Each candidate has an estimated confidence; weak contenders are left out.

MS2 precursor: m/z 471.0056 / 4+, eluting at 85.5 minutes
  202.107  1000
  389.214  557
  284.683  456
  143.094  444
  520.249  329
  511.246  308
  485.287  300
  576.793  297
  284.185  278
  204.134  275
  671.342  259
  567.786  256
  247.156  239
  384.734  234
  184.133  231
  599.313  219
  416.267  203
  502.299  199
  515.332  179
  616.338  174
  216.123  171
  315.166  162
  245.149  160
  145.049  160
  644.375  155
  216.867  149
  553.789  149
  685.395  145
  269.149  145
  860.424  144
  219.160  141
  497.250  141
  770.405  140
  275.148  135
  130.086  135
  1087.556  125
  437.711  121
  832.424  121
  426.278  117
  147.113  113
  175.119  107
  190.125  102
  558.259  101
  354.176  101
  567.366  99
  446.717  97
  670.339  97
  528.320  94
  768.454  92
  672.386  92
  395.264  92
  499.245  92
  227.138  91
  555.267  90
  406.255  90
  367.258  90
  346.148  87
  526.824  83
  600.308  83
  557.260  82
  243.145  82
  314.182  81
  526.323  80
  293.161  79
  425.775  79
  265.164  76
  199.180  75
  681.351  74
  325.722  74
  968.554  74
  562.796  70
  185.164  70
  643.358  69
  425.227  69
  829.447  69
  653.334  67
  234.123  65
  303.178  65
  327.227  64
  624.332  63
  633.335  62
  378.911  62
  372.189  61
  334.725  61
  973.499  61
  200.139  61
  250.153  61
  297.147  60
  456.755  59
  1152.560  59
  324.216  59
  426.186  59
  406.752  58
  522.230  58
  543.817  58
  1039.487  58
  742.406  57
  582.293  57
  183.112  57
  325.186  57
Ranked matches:
#1 (+42.01)-IHNDVDRFLINLGQGK (confidence 85%)
Modifications: acetylation on the N-terminus; Precursor mass error: +1.5 ppm; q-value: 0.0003; Protein: Galectin-2 (Lgals2, Q9CQW5); Residues: 24-39; Stretches of unproven order: I1-H2, N3-D4, V5-R7, G13-Q14
Labelled peaks: 147.113 = y1 | 204.134 = y2 | 389.214 = y4 | 502.299 = y5 | 616.338 = y6 | 293.161 = b2 | 522.230 = b4 | 446.717 = b7^2 | 1039.487 = b8 | 520.249 = b8^2 | 576.793 = b9^2 | 633.335 = b10^2 | 130.086 = y1-NH3 | 314.182 = y3-H2O | 315.166 = y3-NH3 | 372.189 = y4-NH3 | 599.313 = y6-NH3 | 275.148 = b2-H2O | 437.711 = b7-H2O^2 | 511.246 = b8-H2O^2 | 567.786 = b9-H2O^2 | 624.332 = b10-H2O^2 | 681.351 = b11-H2O^2 | 265.164 = a2

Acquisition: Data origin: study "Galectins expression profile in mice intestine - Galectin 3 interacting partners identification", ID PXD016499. Species of origin: Mus musculus. Experimental condition: strain: C57BL/6; material: jejunum enterocytes. Digestion was done with trypsin. Fragmented by HCD.